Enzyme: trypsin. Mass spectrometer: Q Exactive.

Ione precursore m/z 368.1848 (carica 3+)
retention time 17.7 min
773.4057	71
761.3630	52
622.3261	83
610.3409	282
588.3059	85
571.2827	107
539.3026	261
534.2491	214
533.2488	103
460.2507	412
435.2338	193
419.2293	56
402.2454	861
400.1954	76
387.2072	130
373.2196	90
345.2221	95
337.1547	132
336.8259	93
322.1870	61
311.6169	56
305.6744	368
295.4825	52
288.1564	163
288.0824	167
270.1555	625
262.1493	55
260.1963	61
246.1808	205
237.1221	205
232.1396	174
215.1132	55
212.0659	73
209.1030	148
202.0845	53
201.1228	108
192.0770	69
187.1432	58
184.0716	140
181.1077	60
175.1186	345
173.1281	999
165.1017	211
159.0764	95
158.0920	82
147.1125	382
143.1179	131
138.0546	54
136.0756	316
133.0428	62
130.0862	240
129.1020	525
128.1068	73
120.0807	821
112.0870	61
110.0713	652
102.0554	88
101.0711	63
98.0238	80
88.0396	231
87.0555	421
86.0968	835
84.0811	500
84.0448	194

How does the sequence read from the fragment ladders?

The precursor ion (m/z 368.1848, charge 3+) has a neutral mass of 1101.533 Da.

y series, C-terminal end first, starting from the mass of water plus a proton (19.018):
y1 175.1186: +156.1008 = R
y2 232.1396: +57.0210 = G
y3 345.2221: +113.0825 = L/I
y4 402.2454: +57.0233 = G
y5 539.3026: +137.0572 = H
y6 610.3409: +71.0383 = A
y7 773.4057: +163.0648 = Y
MH+ exceeds the last y ion by 329.13, corresponding to a gap of unknown composition

These singly charged ions give only part of the sequence: [gap 329.13]YAHGLGR. Any L could be I.

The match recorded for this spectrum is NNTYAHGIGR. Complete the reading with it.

329.13 Da is NNT, whose residues add up to 329.134.
Its calculated mass is 1101.532 Da, and the precursor gives 1101.533.

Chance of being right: 0.99
Explained peaks:
y1	175.1186
y2	232.1396
y3	345.2221
y4	402.2454
y5	539.3026
y5^2	270.1555
y6	610.3409
y6^2	305.6744
y7	773.4057
y7^2	387.2072
y1-NH3	158.0920
y2-NH3	215.1132
b2-NH3	212.0659
a1	87.0555
int AH-CO	181.1077
int AH	209.1030
L/I immonium	86.0968
H immonium	110.0713
R-NH3 immonium	112.0870
Y immonium	136.0756